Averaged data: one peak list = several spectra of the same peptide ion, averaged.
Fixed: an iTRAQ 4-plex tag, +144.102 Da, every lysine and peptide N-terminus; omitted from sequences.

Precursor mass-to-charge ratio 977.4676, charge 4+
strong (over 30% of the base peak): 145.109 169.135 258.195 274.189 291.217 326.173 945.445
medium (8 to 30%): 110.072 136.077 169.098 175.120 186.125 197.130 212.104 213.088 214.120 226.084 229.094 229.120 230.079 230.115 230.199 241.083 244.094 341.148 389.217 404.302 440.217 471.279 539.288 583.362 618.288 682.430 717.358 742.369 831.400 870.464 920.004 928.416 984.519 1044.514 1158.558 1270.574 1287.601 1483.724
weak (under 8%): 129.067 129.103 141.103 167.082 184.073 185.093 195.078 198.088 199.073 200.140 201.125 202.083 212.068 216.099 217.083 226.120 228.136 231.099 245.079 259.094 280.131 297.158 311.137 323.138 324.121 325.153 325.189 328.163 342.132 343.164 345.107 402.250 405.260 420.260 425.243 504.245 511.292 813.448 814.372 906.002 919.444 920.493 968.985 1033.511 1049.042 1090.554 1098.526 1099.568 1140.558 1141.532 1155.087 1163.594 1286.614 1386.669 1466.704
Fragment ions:
m/z 175.120: y1
m/z 274.189: y2
m/z 389.217: y3
m/z 504.245: y4
m/z 618.288: y5
m/z 717.358: y6
m/z 831.400: y7
m/z 945.445: y8
m/z 1044.514: y9
m/z 1158.558: y10
m/z 1287.601: y11
m/z 1386.669: y12
m/z 1483.724: y13
m/z 742.369: y13^2
m/z 258.195: b1
m/z 583.362: b4
m/z 682.430: b5
m/z 919.444: b13^2
m/z 968.985: b14^2
m/z 1033.511: b15^2
m/z 814.372: y7-NH3
m/z 928.416: y8-NH3
m/z 1141.532: y10-NH3
m/z 1270.574: y11-NH3
m/z 1466.704: y13-NH3
m/z 813.448: b12-H3PO4^2
m/z 870.464: b13-H3PO4^2
m/z 920.004: b14-H3PO4^2
m/z 984.519: b15-H3PO4^2
m/z 1049.042: b16-H3PO4^2
m/z 1099.568: b17-H3PO4^2
m/z 1163.594: b18-H3PO4^2
m/z 230.199: a1
m/z 169.135: internal PV-CO
m/z 185.093: internal PD-CO
m/z 186.125: internal NV-CO
m/z 197.130: internal PV
m/z 198.088: internal TN-H2O
m/z 201.125: internal DL-CO
m/z 202.083: internal ND-CO
m/z 212.104: internal TQ-H2O
m/z 213.088: internal PD
m/z 214.120: internal NV
m/z 216.099: internal TN
m/z 217.083: internal DE-CO
m/z 226.084: internal EN-H2O
m/z 226.120: internal QP
m/z 229.094: internal NN
m/z 229.120: internal DL
m/z 230.079: internal ND
m/z 230.115: internal TQ
m/z 231.099: internal ET
m/z 241.083: internal EE-H2O
m/z 244.094: internal EN
m/z 245.079: internal DE
m/z 259.094: internal EE
m/z 325.153: internal NVE-H2O
m/z 325.189: internal QPV
m/z 326.173: internal PDL
m/z 328.163: internal NVN
m/z 343.164: internal NVE
m/z 345.107: internal NDD
m/z 402.250: internal EK
m/z 425.243: internal PDLV
m/z 440.217: internal PVEN
m/z 539.288: internal PVENV
m/z 145.109: whole tag
m/z 920.493: b14-H3PO4^2 isotope
Leading candidate: IPDLVT[+79.9663]DENEKTNVEETQPVENVNNVNDDVR
Est. probability: 80%
Alternative assignments: IPDLVTDENEKT[+79.9663]NVEETQPVENVNNVNDDVR [20%]
Same sequence; the site is what is uncertain.

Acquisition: organism=Plasmodium falciparum. The technique used to fragment the peptides was HCD.